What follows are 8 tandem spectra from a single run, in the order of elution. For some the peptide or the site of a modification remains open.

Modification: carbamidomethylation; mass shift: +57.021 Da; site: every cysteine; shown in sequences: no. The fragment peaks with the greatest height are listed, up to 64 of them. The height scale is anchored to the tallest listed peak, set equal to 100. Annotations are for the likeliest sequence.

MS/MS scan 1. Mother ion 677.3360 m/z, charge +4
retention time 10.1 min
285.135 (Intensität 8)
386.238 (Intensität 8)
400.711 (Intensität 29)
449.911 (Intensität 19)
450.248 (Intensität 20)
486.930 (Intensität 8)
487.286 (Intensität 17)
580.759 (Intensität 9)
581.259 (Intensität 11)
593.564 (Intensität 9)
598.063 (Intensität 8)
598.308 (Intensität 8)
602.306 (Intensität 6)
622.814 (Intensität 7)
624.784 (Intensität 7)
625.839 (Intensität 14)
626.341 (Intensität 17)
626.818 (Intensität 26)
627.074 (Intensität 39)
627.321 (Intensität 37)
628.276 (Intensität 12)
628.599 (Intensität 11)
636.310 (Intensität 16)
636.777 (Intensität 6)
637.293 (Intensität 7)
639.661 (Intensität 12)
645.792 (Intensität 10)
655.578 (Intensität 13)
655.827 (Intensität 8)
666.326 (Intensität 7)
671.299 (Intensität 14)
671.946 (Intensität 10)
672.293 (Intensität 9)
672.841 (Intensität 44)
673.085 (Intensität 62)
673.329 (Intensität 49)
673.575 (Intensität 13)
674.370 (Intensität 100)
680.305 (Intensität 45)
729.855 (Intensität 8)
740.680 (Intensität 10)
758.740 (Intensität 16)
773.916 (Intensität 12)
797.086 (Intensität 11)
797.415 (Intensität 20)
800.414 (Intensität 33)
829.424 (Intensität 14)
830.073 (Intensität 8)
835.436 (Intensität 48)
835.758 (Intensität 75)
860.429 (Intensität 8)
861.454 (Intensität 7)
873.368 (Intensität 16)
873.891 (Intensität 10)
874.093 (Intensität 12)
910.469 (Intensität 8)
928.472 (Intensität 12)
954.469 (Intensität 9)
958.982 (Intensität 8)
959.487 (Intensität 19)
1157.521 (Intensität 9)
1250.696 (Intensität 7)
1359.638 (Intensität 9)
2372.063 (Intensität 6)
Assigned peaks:
| m/z | ion |
|---|---|
| 386.238 | y4 |
| 400.711 | y8(2+) |
| 449.911 | y14(3+) |
| 450.248 | y14(3+) M+1 |
| 487.286 | y5 |
| 580.759 | b11(2+) |
| 581.259 | b11(2+) M+1 |
| 598.063 | y24(4+) |
| 598.308 | y24(4+) M+1 |
| 602.306 | y6 |
| 625.839 | y13(2+) |
| 626.341 | y13(2+) M+1 |
| 626.818 | y25(4+) |
| 627.074 | y25(4+) M+1 |
| 627.321 | y25(4+) M+2 |
| 636.310 | b19(3+) |
| 639.661 | y20(3+) |
| 655.578 | y26(4+) |
| 655.827 | y26(4+) M+1 |
| 671.299 | b13-H2O(2+) |
| 672.841 | precursor-H2O(4+) |
| 673.085 | precursor-NH3(4+) |
| 674.370 | y14(2+) |
| 680.305 | b13(2+) |
| 740.680 | b22(3+) |
| 758.740 | y23(3+) |
| 773.916 | y16(2+) |
| 797.086 | y24(3+) |
| 797.415 | y24(3+) M+1 |
| 800.414 | y8 |
| 835.436 | y25(3+) |
| 910.469 | y19(2+) |
| 928.472 | y10 |
| 958.982 | y20(2+) |
| 1250.696 | y13 |
Best match: SDN(deam)DTKKPTGDAQPPPKGAPTDTPAAK (tentative, 45%)
Precursor neutral mass: 2705.315 Da

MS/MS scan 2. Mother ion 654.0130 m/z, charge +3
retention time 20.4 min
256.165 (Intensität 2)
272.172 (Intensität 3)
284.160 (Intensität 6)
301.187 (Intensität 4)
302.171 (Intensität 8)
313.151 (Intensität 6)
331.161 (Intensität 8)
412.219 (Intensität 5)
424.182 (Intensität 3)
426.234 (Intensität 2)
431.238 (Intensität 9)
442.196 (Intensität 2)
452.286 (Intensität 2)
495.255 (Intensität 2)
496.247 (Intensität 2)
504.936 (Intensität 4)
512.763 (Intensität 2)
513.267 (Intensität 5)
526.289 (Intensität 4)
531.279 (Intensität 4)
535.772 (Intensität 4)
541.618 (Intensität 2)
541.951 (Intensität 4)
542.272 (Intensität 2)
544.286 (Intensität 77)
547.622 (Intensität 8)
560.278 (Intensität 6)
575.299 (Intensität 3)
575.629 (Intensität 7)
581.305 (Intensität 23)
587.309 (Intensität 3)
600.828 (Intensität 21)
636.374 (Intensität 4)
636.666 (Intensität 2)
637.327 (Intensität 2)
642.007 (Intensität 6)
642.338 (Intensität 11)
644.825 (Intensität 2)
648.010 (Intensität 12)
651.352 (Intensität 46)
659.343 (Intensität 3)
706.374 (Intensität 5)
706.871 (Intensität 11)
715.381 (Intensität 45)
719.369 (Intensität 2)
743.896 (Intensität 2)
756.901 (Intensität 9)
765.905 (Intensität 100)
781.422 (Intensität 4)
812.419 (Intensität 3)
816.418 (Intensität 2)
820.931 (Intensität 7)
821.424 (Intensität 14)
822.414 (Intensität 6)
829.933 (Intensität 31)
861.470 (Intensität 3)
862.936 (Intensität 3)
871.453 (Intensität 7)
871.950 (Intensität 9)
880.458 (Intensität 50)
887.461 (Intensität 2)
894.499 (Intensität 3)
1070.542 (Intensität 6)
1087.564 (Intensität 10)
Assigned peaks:
| m/z | ion |
|---|---|
| 272.172 | y2 |
| 284.160 | b3-H2O |
| 302.171 | b3 |
| 313.151 | int TQT-H2O |
| 331.161 | int TQT |
| 412.219 | b4-H2O |
| 431.238 | y8(2+) |
| 442.196 | int PEGTG |
| 513.267 | b5-H2O |
| 531.279 | b5 |
| 535.772 | y10-NH3(2+) |
| 544.286 | y10(2+) |
| 587.309 | y16(3+) |
| 600.828 | y11(2+) |
| 648.010 | precursor-H2O(3+) |
| 651.352 | y12(2+) |
| 706.374 | y13-H2O(2+) |
| 706.871 | y13-NH3(2+) |
| 715.381 | y13(2+) |
| 756.901 | y14-H2O(2+) |
| 765.905 | y14(2+) |
| 820.931 | y15-H2O(2+) |
| 821.424 | y15-NH3(2+) |
| 829.933 | y15(2+) |
| 861.470 | y8 |
| 871.453 | y16-H2O(2+) |
| 871.950 | y16-NH3(2+) |
| 880.458 | y16(2+) |
| 1070.542 | y10-NH3 |
| 1087.564 | y10 |
Best match: SLTQTQTIPEGTGAFRPR (firm, 99%)
Modified residues: none
Theoretical neutral mass: 1959.0174 Da
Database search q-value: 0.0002
Taxon: Myxococcus xanthus
Precursor neutral mass: 1959.017 Da

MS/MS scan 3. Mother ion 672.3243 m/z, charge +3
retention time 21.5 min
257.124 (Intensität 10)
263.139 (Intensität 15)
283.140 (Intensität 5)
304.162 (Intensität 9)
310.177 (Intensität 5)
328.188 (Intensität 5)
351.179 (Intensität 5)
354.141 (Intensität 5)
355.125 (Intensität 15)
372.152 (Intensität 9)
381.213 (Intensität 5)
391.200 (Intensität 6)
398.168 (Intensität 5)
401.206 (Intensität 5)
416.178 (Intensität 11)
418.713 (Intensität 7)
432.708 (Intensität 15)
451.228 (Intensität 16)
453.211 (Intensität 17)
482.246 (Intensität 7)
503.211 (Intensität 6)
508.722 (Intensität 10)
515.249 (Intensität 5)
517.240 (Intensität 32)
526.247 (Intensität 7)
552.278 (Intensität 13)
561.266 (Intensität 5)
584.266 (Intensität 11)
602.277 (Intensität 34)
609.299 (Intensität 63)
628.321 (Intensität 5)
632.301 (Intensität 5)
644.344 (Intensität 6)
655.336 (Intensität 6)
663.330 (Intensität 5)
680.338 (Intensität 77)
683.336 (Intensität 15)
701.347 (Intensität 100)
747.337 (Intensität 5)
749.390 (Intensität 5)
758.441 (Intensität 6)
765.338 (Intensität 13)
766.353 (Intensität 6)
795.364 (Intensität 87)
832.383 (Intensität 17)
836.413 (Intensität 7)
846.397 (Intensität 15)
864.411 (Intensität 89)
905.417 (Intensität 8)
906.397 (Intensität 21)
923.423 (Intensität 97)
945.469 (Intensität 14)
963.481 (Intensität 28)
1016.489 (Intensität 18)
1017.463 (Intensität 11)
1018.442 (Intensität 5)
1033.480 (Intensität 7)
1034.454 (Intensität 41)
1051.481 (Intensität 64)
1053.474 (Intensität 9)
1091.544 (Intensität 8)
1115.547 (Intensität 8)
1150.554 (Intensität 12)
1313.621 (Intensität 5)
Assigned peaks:
| m/z | ion |
|---|---|
| 257.124 | int QQ |
| 263.139 | int VY |
| 283.140 | b3-H2O |
| 304.162 | y2 |
| 351.179 | b7(2+) |
| 372.152 | int QQD |
| 391.200 | int YVQ |
| 398.168 | b4-H2O |
| 401.206 | int DSVV |
| 416.178 | b4 |
| 432.708 | b8(2+) |
| 451.228 | y3 |
| 453.211 | y8-H2O(2+) |
| 482.246 | b9(2+) |
| 503.211 | b5 |
| 517.240 | y9-H2O(2+) |
| 526.247 | y9(2+) |
| 552.278 | y4 |
| 584.266 | b6-H2O |
| 602.277 | b6 |
| 609.299 | y5 |
| 680.338 | y6 |
| 683.336 | b7-H2O |
| 701.347 | b7 |
| 795.364 | y7 |
| 836.413 | a8 |
| 846.397 | b8-H2O |
| 864.411 | b8 |
| 905.417 | y8-H2O |
| 906.397 | y8-NH3 |
| 923.423 | y8 |
| 945.469 | b9-H2O |
| 963.481 | b9 |
| 1033.480 | y9-H2O |
| 1034.454 | y9-NH3 |
| 1051.481 | y9 |
| 1091.544 | b10 |
| 1150.554 | y10 |
| 1313.621 | y11 |
Best match: N(deam)GKDSVVYVQQDAGTFER via the M+1 peak (good, 90%)
Modified residues: deamidation on N1
Theoretical neutral mass: 2012.9439 Da
Taxon: Myxococcus xanthus
Precursor neutral mass: 2013.951 Da (M+1 peak)

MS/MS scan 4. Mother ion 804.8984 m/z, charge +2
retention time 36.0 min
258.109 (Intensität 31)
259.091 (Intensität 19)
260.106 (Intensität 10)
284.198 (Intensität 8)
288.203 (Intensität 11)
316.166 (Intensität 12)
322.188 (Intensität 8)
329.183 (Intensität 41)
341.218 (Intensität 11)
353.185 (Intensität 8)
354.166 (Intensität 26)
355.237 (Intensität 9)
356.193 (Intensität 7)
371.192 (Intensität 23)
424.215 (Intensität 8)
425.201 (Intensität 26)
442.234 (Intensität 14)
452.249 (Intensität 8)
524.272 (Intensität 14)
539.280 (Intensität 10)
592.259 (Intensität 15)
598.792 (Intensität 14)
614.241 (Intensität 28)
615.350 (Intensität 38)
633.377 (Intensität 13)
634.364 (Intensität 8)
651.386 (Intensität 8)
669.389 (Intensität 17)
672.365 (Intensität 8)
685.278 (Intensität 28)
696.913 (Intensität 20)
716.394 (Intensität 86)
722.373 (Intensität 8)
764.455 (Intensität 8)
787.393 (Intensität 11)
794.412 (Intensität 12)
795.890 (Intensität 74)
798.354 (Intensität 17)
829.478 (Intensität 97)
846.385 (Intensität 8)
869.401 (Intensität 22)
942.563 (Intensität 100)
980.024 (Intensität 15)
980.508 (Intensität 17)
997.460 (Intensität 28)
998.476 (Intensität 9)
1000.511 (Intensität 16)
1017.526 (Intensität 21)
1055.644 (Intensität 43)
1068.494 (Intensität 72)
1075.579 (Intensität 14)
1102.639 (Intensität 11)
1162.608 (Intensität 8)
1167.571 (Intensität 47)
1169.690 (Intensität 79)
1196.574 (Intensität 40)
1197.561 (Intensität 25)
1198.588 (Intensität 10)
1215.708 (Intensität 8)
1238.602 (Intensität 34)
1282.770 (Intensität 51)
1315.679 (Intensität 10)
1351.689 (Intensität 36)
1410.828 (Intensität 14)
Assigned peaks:
| m/z | ion |
|---|---|
| 258.109 | b2 |
| 284.198 | int LAV |
| 316.166 | int APF |
| 353.185 | b3-H2O |
| 354.166 | b3-NH3 |
| 355.237 | int LAVA |
| 371.192 | b3 |
| 424.215 | b4-H2O |
| 425.201 | b4-NH3 |
| 442.234 | b4 |
| 524.272 | b5-NH3 |
| 614.241 | y5 |
| 685.278 | y6 |
| 722.373 | b7-H2O |
| 794.412 | b8-NH3 |
| 795.890 | precursor-H2O(2+) |
| 798.354 | y7 |
| 869.401 | y8 |
| 997.460 | y9 |
| 1068.494 | y10 |
| 1075.579 | b11-NH3 |
| 1167.571 | y11 |
| 1238.602 | y12 |
| 1351.689 | y13 |
Best match: QELAVAQAIAPFAEE and a sodium ion in place of a proton (+21.982 Da), position not fixed by the fragments (good, 90%)
Taxon: Myxococcus xanthus
Precursor neutral mass: 1607.782 Da

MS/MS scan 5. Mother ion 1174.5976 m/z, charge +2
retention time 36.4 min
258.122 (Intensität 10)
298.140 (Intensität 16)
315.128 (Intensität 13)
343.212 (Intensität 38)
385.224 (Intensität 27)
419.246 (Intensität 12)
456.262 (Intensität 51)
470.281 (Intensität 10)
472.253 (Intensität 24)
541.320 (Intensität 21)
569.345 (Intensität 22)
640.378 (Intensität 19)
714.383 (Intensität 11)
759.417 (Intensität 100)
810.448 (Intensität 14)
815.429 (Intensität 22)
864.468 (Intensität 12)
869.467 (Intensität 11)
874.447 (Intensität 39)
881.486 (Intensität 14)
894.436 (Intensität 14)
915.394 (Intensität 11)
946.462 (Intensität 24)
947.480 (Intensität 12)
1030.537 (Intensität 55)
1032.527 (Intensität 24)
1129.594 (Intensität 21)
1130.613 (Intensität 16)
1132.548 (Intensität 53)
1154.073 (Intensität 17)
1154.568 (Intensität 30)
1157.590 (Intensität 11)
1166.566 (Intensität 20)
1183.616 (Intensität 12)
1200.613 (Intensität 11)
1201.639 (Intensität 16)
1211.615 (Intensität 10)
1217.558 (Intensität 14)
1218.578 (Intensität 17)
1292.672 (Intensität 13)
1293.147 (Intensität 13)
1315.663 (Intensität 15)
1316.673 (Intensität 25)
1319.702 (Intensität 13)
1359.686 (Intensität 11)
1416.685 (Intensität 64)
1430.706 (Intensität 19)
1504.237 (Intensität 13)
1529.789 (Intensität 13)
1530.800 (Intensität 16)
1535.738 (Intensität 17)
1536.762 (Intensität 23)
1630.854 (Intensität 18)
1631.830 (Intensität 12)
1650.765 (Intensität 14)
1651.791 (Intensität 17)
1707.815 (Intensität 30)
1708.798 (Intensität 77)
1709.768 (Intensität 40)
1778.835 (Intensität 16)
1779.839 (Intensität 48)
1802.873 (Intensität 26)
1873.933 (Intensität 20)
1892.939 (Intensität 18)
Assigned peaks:
| m/z | ion |
|---|---|
| 385.224 | b3 |
| 419.246 | y3 |
| 456.262 | b4 |
| 569.345 | b5 |
| 640.378 | b6 |
| 759.417 | y7 |
| 869.467 | b9 |
| 874.447 | y8 |
| 946.462 | y19(2+) |
| 1030.537 | y10 |
| 1032.527 | b10 |
| 1129.594 | y11 |
| 1183.616 | y12-NH3 |
| 1218.578 | b12 |
| 1315.663 | y13 |
| 1316.673 | y13 M+1 |
| 1535.738 | y15 |
| 1650.765 | y16 |
| 1707.815 | y17 |
| 1778.835 | y18 |
| 1779.839 | y18 M+1 |
| 1873.933 | y19-H2O |
Best match: VVWALAGDGYDAVGVDPSGVMIR via the M+1 peak (firm, 99%)
Modified residues: none
Theoretical neutral mass: 2346.1678 Da
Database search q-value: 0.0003
Taxon: Myxococcus xanthus
Precursor neutral mass: 2347.181 Da (M+1 peak)

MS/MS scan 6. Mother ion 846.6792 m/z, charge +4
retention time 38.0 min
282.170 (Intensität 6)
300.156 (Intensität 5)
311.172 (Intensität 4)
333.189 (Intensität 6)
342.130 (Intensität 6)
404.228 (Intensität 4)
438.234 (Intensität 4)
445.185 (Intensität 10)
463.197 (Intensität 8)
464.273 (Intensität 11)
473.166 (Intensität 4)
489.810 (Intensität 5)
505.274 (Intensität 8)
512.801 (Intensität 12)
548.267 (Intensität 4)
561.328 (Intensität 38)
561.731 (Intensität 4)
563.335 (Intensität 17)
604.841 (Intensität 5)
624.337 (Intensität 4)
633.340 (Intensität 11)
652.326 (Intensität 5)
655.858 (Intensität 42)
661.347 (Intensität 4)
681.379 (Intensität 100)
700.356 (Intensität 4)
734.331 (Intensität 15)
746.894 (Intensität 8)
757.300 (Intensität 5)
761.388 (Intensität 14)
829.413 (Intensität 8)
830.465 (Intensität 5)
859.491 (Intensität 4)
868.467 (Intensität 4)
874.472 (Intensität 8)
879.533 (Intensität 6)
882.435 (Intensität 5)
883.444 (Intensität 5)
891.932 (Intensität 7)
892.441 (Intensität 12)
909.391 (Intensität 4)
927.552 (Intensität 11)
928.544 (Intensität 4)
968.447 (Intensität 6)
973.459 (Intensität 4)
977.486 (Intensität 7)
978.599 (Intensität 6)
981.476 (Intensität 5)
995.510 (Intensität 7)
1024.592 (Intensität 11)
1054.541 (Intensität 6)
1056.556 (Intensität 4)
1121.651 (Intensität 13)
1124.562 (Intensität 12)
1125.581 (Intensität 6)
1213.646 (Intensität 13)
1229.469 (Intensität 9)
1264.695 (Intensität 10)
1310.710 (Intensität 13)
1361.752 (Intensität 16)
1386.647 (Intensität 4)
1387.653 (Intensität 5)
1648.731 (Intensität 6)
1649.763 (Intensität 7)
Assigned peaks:
| m/z | ion |
|---|---|
| 282.170 | y5(2+) |
| 300.156 | int GIE |
| 438.234 | b5-H2O |
| 464.273 | y9(2+) |
| 512.801 | y10(2+) |
| 561.328 | y11(2+) |
| 563.335 | y5 |
| 604.841 | y12(2+) |
| 624.337 | b7 |
| 868.467 | y17(2+) |
| 882.435 | b11 |
| 883.444 | b11 M+1 |
| 927.552 | y9 |
| 977.486 | b12-H2O |
| 995.510 | b12 |
| 1024.592 | y10 |
| 1121.651 | y11 |
| 1124.562 | b13 |
| 1386.647 | b15 |
| 1387.653 | b15 M+1 |
| 1648.731 | b17 |
Best match: APVTSPAGSGGIEFDFDLAEDVSPPPPVAPPPPR (good, 90%)
Modified residues: none
Theoretical neutral mass: 3382.6721 Da
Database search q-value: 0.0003
Taxon: Myxococcus xanthus
Precursor neutral mass: 3382.688 Da

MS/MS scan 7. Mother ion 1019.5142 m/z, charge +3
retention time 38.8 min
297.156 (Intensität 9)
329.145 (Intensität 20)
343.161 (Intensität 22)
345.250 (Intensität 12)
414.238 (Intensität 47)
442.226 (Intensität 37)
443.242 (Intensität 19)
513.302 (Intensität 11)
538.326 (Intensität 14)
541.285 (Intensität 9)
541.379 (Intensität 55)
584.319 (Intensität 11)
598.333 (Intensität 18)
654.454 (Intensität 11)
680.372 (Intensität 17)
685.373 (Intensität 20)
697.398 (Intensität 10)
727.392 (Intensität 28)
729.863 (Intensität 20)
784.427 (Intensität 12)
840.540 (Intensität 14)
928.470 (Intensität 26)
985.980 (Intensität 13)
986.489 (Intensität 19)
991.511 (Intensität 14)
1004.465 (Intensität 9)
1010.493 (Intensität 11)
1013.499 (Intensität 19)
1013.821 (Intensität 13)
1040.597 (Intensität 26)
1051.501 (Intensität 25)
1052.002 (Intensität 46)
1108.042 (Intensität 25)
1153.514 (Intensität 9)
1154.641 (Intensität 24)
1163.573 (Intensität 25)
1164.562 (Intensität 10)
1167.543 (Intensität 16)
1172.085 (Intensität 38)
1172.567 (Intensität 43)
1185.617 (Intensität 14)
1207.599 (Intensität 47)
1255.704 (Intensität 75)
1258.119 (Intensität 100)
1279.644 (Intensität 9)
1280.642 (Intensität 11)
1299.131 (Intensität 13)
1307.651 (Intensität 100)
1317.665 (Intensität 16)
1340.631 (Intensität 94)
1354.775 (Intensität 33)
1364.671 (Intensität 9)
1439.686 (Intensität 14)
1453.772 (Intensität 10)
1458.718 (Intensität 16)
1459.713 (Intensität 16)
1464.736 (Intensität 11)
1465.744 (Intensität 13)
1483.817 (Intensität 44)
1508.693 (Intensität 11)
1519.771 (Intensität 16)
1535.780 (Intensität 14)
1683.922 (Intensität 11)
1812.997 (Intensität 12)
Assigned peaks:
| m/z | ion |
|---|---|
| 329.145 | b4 |
| 343.161 | int GDGI |
| 414.238 | a5 |
| 442.226 | b5 |
| 727.392 | y14(2+) |
| 928.470 | y17(2+) |
| 985.980 | y18(2+) |
| 986.489 | y18(2+) M+1 |
| 1013.499 | precursor-NH3(3+) |
| 1051.501 | y19(2+) |
| 1052.002 | y19(2+) M+1 |
| 1108.042 | y20(2+) |
| 1154.641 | y11 |
| 1172.085 | b22(2+) |
| 1207.599 | y22(2+) |
| 1258.119 | y23(2+) |
| 1299.131 | y24-NH3(2+) |
| 1307.651 | y24(2+) |
| 1453.772 | y14 |
Best match: VGDGIVTAQIMDTWDGIERGDLVGPVGER via the M+1 peak (good, 90%)
Modified residues: none
Theoretical neutral mass: 3054.5080 Da
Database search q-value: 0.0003
Taxon: Myxococcus xanthus
Precursor neutral mass: 3055.521 Da (M+1 peak)

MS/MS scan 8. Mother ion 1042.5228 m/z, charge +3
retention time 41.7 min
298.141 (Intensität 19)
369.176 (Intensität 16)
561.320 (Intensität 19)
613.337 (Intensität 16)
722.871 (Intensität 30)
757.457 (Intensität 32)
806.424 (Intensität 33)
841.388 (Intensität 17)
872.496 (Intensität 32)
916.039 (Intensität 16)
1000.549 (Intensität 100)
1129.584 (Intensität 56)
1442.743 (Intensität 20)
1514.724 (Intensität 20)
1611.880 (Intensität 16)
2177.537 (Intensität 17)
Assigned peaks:
| m/z | ion |
|---|---|
| 298.141 | int PAE |
| 369.176 | int APAE |
| 613.337 | y12-NH3(2+) |
| 757.457 | y7 |
| 872.496 | y8 |
| 1000.549 | y10 |
| 1129.584 | y11 |
| 1442.743 | y14 |
| 1514.724 | b15 |
Best match: VMEVINGWLTADGGAPAEALEGADLDLAVAR via the M+1 peak (speculative, 35%) / VMEVIN(deam)GWLTADGGAPAEALEGADLDLAVAR (speculative, 25%)
Deamidation and a 13C precursor both add about 1 Da.
Precursor neutral mass: 3124.547 Da (M+1 peak)

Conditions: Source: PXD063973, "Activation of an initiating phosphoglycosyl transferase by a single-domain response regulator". The sample is from Myxococcus xanthus DK 1622. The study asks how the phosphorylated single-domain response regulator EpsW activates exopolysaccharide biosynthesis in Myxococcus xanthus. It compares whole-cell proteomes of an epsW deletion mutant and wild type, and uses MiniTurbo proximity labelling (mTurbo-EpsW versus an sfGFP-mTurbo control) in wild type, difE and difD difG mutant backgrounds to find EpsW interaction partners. Sample conditions: strain: DK1622 background; material: cells. Protein digestion was performed with trypsin. MS instrument: Orbitrap Exploris 480 | fragmentation: HCD.